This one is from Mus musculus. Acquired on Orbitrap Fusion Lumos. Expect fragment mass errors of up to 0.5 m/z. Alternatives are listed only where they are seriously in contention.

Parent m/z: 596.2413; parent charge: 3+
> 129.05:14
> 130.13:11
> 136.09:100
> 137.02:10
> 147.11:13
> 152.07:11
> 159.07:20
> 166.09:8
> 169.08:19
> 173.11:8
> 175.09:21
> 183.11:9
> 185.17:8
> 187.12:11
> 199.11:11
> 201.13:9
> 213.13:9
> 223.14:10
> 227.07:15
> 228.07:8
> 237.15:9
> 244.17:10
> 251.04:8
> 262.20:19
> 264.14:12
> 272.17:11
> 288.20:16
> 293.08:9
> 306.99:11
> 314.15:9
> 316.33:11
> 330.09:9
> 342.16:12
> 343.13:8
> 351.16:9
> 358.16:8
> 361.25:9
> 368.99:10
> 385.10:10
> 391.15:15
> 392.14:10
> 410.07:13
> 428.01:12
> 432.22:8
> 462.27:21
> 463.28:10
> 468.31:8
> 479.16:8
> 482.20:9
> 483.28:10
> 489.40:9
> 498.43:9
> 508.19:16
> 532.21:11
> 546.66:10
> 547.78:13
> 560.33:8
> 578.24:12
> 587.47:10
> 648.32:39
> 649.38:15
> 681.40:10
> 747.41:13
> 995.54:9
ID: STS[Phospho]PPPS[Phospho]PEVWAESR
Est. probability: 0.35
Also possible: S[Phospho]TSPPPS[Phospho]PEVWAESR, probability 0.15; ST[Phospho]SPPPS[Phospho]PEVWAESR, probability 0.15; S[Phospho]TS[Phospho]PPPSPEVWAESR, probability 0.10; another sequence or form, probability 0.25
The peaks do not settle the modification site.
Precursor neutral mass: 1785.702 Da
Peak labels for the first candidate: {"648.32": "y5", "462.27": "y4", "175.09": "y1", "159.07": "immonium W", "262.20": "y2", "391.15": "y3", "649.38": "y5 isotope", "747.41": "y6", "532.21": "b5-H2O", "244.17": "y2-H2O"}